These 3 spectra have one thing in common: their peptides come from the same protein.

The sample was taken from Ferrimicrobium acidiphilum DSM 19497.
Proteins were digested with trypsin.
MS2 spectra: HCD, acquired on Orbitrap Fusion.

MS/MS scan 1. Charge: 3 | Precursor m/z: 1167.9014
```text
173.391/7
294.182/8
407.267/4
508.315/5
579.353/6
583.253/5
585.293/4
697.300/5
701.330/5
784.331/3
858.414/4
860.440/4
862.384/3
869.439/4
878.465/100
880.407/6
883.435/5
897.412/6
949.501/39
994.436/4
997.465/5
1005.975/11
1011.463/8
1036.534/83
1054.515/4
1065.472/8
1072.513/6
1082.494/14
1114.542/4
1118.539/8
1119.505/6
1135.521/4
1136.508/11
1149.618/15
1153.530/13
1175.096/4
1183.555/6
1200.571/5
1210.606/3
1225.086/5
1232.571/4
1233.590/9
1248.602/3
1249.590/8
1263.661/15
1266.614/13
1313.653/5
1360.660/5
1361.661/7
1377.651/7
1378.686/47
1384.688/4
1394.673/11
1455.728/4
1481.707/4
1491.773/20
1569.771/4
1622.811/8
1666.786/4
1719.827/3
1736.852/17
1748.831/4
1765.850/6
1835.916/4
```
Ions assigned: {"294.18": "y2+", "407.27": "y3+", "508.32": "y4+", "579.35": "y5+", "583.25": "b5+", "585.29": "internal PSDATL", "697.30": "b6+", "784.33": "b7+", "878.47": "y8+", "897.41": "b8+", "949.50": "y9+", "994.44": "b9-NH3+", "1011.46": "b9+", "1036.53": "y10+", "1054.52": "y20++", "1065.47": "b10-NH3+", "1082.49": "b10+", "1135.52": "b11-H2O+", "1136.51": "b11-NH3+", "1149.62": "y11+", "1153.53": "b11+", "1175.10": "y22++", "1210.61": "y23++", "1248.60": "b12-H2O+", "1249.59": "b12-NH3+", "1263.66": "y12+", "1266.61": "b12+", "1361.66": "y13-NH3+", "1377.65": "b13-NH3+", "1378.69": "y13+", "1394.67": "b13+", "1481.71": "b14+", "1491.77": "y14+", "1622.81": "y15+", "1666.79": "b16+", "1719.83": "y16-NH3+", "1736.85": "y16+", "1748.83": "b17-NH3+", "1765.85": "b17+", "1835.92": "y17+"}
Peptide call: YFSNANSLNAALQSGQVNMIDNLSAPSDATLFK
Posterior probability: 0.99

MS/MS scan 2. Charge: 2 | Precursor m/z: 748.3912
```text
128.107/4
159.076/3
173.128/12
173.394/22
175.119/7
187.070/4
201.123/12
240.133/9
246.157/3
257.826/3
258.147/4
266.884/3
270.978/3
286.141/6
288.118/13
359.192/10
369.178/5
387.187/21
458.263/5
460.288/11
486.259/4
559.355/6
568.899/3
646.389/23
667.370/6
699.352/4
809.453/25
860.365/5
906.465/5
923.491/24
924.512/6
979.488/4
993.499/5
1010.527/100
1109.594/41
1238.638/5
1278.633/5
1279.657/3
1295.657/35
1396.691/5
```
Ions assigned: {"159.08": "internal TG", "173.13": "a2+", "175.12": "y1+", "187.07": "internal GE", "201.12": "b2+", "240.13": "b3-H2O+", "246.16": "y2+", "258.15": "b3+", "286.14": "internal GEV", "288.12": "internal TGE", "359.19": "a4+", "369.18": "b4-H2O+", "387.19": "b4+", "458.26": "a5+", "460.29": "y4+", "486.26": "b5+", "559.36": "y5+", "646.39": "y6+", "809.45": "y7+", "906.47": "y8-NH3+", "923.49": "y8+", "993.50": "y9-NH3+", "1010.53": "y9+", "1109.59": "y10+", "1238.64": "y11+", "1278.63": "y12-NH3+", "1295.66": "y12+"}
Peptide call: VTGEVSNYSVTLAR
Posterior probability: 0.99

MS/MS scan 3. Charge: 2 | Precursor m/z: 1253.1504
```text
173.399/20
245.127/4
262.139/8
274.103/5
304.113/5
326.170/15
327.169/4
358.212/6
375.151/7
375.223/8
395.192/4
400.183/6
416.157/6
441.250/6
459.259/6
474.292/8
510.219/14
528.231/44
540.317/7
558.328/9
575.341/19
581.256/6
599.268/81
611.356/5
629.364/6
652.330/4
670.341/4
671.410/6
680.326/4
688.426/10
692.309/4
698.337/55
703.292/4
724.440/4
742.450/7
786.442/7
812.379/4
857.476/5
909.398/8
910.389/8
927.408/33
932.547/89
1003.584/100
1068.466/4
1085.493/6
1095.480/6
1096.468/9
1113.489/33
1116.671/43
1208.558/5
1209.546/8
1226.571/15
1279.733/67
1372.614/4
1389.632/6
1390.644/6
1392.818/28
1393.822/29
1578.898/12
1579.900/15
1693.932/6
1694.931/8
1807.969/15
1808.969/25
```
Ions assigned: {"245.13": "internal PF", "262.14": "y2+", "274.10": "internal SDA", "304.11": "internal TSD", "326.17": "b3+", "358.21": "internal PFI", "375.15": "internal TSDA", "375.22": "y3+", "395.19": "b4-H2O+", "400.18": "internal DAVN", "416.16": "internal NDW", "459.26": "internal PFIT", "474.29": "y4+", "510.22": "b5-H2O+", "528.23": "b5+", "558.33": "internal PFITV", "575.34": "y5+", "581.26": "b6-H2O+", "599.27": "b6+", "670.34": "a7+", "671.41": "internal PFITVI", "680.33": "b7-H2O+", "688.43": "y6+", "698.34": "b7+", "812.38": "b8+", "909.40": "b9-H2O+", "910.39": "b9-NH3+", "927.41": "b9+", "932.55": "y8+", "1003.58": "y9+", "1085.49": "a10+", "1095.48": "b10-H2O+", "1096.47": "b10-NH3+", "1113.49": "b10+", "1116.67": "y10+", "1208.56": "b11-H2O+", "1209.55": "b11-NH3+", "1226.57": "b11+", "1279.73": "y11+", "1372.61": "b12-NH3+", "1389.63": "b12+", "1390.64": "b12+ isotope", "1392.82": "y12+", "1393.82": "y12+ isotope", "1578.90": "y13+", "1579.90": "y13+ isotope", "1693.93": "y14+", "1694.93": "y14+ isotope", "1807.97": "y15+", "1808.97": "y15+ isotope"}
Peptide call: [Gln->pyro-Glu]-QITSDAVNDWLYIAPFITVIDK
Posterior probability: 0.99

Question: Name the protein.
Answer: Heme-binding protein A (hbpA, A0A0D8FTQ9).

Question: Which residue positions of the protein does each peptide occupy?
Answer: VTGEVSNYSVTLAR (203-216), YFSNANSLNAALQSGQVNMIDNLSAPSDATLFK (234-266), QITSDAVNDWLYIAPFITVIDK (468-489).

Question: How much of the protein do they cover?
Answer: Residue count: 69 covered of 525 total (13%).